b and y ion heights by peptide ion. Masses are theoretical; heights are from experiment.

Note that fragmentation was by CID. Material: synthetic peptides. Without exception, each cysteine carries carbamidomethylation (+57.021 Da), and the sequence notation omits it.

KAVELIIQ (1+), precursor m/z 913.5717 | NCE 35
299.208	10	b3
428.250	30	b4
541.334	100	b5
654.419	529	b6
767.503	999	b7
785.477	30	y7

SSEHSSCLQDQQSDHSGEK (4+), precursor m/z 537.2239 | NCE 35
175.071	30	b2
276.155	20	y2
279.138	30	y5(2+)
308.122	20	b6(2+)
333.177	120	y3
339.153	10	y9(3+)
377.495	50	y10(3+)
380.167	50	y7(2+)
388.137	120	b7(2+)
420.209	170	y4
441.173	40	b4
444.679	460	b8(2+)
457.876	230	y12(3+)
508.226	490	y9(2+)
511.220	120	y13(3+)
528.205	719	b5
557.268	150	y5
565.739	999	y10(2+)
566.222	989	b10(2+)
569.241	20	y15(3+)
615.237	70	b6
624.247	10	b17(3+)
630.251	939	b11(2+)
657.941	450	y17(3+)
667.261	20	b18(3+)
672.295	80	y6
686.310	559	y12(2+)
686.952	290	y18(3+)
694.281	20	b12(2+)
759.327	60	y7
766.326	90	y13(2+)
775.268	270	b7
853.358	20	y15(2+)
887.385	30	y8
888.352	130	b8
1016.410	20	b9

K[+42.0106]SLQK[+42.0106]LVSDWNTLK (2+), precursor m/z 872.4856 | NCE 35
258.145	20	b2
361.245	30	y3
371.229	50	b3
475.287	70	y4
481.751	50	y8(2+)
499.287	90	b4
635.346	10	b10(2+)
661.367	170	y5
669.393	110	b5
687.375	20	y11(2+)
742.891	30	b12(2+)
743.917	70	y12(2+)
776.394	160	y6
782.477	160	b6
787.433	10	y13(2+)
863.426	999	y7
881.545	80	b7
962.494	420	y8
968.578	40	b8
1075.578	370	y9
1083.604	80	b9
1245.684	190	y10
1269.684	60	b10
1373.742	80	y11
1383.727	40	b11
1484.774	30	b12
1486.826	50	y12
1573.858	10	y13
1597.858	50	b13

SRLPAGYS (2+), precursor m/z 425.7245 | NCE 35
244.140	20	b2
269.113	40	y2
326.135	10	y3
357.224	50	b3
373.203	999	b7(2+)
494.225	40	y5
525.314	60	b5
582.336	70	b6
607.309	20	y6
745.399	270	b7

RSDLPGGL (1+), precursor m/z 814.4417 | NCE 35
244.140	50	b2
343.198	130	y4
359.167	999	b3
456.282	40	y5
472.251	450	b4
569.304	10	b5
626.326	50	b6
683.347	120	b7

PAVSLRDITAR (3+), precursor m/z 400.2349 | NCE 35
169.097	90	b2
175.119	10	y1
268.166	20	b3
312.695	10	b6(2+)
347.204	20	y3
370.208	20	b7(2+)
422.754	20	y7(2+)
460.288	40	y4
466.270	260	y8(2+)
515.804	999	y9(2+)
551.322	819	y10(2+)
575.315	10	y5

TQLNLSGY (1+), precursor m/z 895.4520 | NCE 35
326.135	30	y3
343.198	50	b3
439.219	80	y4
457.241	160	b4
553.262	350	y5
570.325	639	b5
657.357	430	b6
666.346	320	y6
714.378	999	b7

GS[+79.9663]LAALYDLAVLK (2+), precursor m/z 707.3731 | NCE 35
260.197	30	y2
359.265	40	y3
409.148	10	b4
430.302	40	y4
543.386	20	y5
593.269	30	b6
595.363	20	y11(2+)
658.413	999	y6
678.862	280	y12(2+)
821.477	210	y7
934.561	110	y8
1005.598	80	y9
1076.635	20	y10
1267.633	10	b12

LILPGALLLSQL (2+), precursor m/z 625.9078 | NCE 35
227.175	200	b2
260.160	30	y2
340.259	370	b3
347.193	170	y3
460.277	160	y4
494.334	20	b5
565.371	260	b6
573.361	470	y5
678.455	500	b7
686.445	220	y6
791.539	240	b8
814.503	10	y8
904.623	320	b9
911.556	999	y9
991.655	50	b10
1024.640	20	y10
1119.714	60	b11

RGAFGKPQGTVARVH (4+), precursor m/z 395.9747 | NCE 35
156.077	130	y1
228.138	20	y6(3+)
241.645	50	y4(2+)
255.145	50	y2
285.167	100	b3
291.180	100	y5(2+)
300.500	60	b9(3+)
309.180	50	b6(2+)
322.182	999	y9(3+)
334.182	80	b10(3+)
341.703	40	y6(2+)
357.706	70	b7(2+)
364.881	50	y10(3+)
367.205	20	b11(3+)
370.214	110	y7(2+)
383.888	160	y11(3+)
411.246	90	y3
421.735	30	b8(2+)
432.235	190	b4
432.911	60	y12(3+)
434.243	60	y8(2+)
442.918	759	b13(3+)
450.246	100	b9(2+)
456.590	40	y13(3+)
475.941	460	b14(3+)
482.283	559	y4
482.770	759	y9(2+)
489.257	649	b5
500.770	240	b10(2+)
546.817	10	y10(2+)
550.304	80	b11(2+)
575.328	40	y11(2+)
581.352	180	y5
585.823	20	b12(2+)
617.352	350	b6
648.862	20	y12(2+)
682.399	20	y6
712.891	10	y14(2+)
739.421	140	y7

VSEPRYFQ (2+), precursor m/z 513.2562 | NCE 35
147.076	20	y1
187.108	110	b2
294.145	50	y2
316.150	60	b3
355.685	70	y5(2+)
366.687	30	b6(2+)
413.203	20	b4
420.206	110	y6(2+)
440.222	40	b7(2+)
457.208	559	y3
463.722	150	y7(2+)
569.304	20	b5
613.309	20	y4
710.362	999	y5
732.367	60	b6
839.405	340	y6
879.436	250	b7
926.437	120	y7